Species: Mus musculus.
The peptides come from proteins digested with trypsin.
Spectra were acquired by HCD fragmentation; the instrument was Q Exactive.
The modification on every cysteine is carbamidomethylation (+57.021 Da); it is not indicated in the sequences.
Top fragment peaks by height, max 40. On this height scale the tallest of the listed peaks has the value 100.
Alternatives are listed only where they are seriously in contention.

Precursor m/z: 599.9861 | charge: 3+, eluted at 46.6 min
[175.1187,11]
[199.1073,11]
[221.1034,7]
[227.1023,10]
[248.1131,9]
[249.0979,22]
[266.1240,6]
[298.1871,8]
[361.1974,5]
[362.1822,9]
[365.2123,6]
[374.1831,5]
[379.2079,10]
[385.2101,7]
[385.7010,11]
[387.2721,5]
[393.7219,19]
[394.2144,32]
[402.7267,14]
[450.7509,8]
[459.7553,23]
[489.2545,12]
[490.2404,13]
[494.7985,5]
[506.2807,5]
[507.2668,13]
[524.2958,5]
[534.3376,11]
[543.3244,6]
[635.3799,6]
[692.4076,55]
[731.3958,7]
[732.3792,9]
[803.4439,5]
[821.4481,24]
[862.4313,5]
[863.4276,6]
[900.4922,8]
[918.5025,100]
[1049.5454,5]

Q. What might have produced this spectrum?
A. QHLQK[+114.0429]MPEGTFLVR
Estimated confidence: 0.99
Close rivals: none

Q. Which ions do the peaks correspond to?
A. 918.5025: y8, 692.4076: y6, 821.4481: y7, 459.7553: y8(2+), 249.0979: b2-NH3, 490.2404: b4-NH3, 507.2668: b4, 489.2545: b7(2+), 175.1187: y1, 199.1073: internal PE-CO, 534.3376: y4, 379.2079: b3, 227.1023: internal PE, 362.1822: b3-NH3, 248.1131: b2-H2O, 732.3792: b5-NH3, 900.4922: y8-H2O, 450.7509: y8-H2O(2+), 731.3958: b5-H2O, 635.3799: y5, 266.1240: b2, 803.4439: y7-H2O, 1049.5454: y9, 374.1831: internal K[+114.0429]M, 862.4313: b6-H2O, 361.1974: b3-H2O, 387.2721: y3

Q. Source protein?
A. Cytokine-inducible SH2-containing protein (Cish, Q62225), residues 94 to 107.

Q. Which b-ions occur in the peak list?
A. b2, b3, b4 and b7.

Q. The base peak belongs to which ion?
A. m/z 918.5025 is assigned as y8, that is, the last 8 residues (PEGTFLVR), charge 1+.

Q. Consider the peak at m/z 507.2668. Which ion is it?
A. The peak at m/z 507.2668 is the ion b4, which here means the first 4 residues (QHLQ), charge 1+.